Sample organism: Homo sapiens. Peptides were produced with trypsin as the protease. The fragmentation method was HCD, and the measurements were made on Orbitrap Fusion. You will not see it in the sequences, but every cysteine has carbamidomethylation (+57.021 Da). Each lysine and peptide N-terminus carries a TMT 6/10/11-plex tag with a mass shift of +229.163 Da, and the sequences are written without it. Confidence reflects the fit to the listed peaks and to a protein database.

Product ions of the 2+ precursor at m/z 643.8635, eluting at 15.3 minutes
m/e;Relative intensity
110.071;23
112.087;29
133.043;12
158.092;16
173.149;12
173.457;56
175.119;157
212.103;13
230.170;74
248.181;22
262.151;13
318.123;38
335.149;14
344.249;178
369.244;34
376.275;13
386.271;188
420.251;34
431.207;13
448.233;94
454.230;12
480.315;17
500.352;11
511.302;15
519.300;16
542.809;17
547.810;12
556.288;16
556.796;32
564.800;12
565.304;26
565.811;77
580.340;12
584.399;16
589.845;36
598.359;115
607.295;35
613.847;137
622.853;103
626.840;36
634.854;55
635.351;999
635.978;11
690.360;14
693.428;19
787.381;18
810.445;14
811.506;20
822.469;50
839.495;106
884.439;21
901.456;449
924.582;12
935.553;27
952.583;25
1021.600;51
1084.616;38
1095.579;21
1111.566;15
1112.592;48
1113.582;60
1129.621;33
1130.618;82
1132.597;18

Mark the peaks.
[(175.119, "y1 +R"), (335.149, "y2 +C"), (448.233, "y3 +L"), (690.360, "y5 +IE"), (901.456, "y7 +PN"), (386.271, "b1 +R"), (839.495, "b5"), (420.251, "b5 2+"), (952.583, "b6 +L"), (158.092, "y1-NH3"), (318.123, "y2-NH3"), (431.207, "y3-NH3"), (787.381, "y6-NH3"), (580.340, "b3-NH3"), (693.428, "b4-NH3"), (822.469, "b5-NH3"), (935.553, "b6-NH3"), (1095.579, "b7-NH3"), (924.582, "a6"), (634.854, "p-H2O 2+"), (635.351, "p-NH3 2+"), (212.103, "internal PN"), (454.230, "internal PNIE"), (112.087, "imm(R-NH3)"), (133.043, "imm(C(cam))"), (230.170, "tag ion")]

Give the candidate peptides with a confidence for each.
RPNIELCR - 0.99